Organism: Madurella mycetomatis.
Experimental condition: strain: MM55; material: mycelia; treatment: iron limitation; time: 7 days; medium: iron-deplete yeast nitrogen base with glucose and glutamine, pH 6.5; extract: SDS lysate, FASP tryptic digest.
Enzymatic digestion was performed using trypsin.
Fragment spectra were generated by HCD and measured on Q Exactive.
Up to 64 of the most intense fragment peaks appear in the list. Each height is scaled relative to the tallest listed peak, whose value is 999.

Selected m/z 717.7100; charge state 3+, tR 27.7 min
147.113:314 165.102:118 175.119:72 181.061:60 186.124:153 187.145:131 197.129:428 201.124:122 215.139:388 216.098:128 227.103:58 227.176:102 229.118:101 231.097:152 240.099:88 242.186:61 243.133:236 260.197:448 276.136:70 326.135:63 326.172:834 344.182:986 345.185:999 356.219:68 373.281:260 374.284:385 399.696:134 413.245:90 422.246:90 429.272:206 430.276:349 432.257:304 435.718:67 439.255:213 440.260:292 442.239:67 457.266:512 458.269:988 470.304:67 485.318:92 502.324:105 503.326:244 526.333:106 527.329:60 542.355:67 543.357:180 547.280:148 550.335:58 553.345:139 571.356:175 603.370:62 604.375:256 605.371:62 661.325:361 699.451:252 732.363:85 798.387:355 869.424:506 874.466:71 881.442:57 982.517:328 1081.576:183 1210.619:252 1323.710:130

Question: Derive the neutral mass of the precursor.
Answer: 2150.108 Da, the result of (m/z minus 1.00728) times 3.

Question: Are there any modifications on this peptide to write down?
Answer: No, none to report.

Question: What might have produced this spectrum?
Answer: ISQQGEGKIEVIAHNDLSGR
Reliability: 0.99
Alternative assignments: n/a

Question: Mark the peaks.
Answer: y1 175.119; b2 201.124; y7(2+) 399.696; y4 432.257; y5 547.280; y6 661.325; y7 798.387; y8 869.424; y9 982.517; y10 1081.576; y11 1210.619; y12 1323.710

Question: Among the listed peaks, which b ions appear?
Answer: b2.

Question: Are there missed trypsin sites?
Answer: 1, C-terminal to K8.

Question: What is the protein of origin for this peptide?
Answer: 60S ribosomal protein L22 (MMYC01_206214, A0A175VVU1), residues 62 to 81.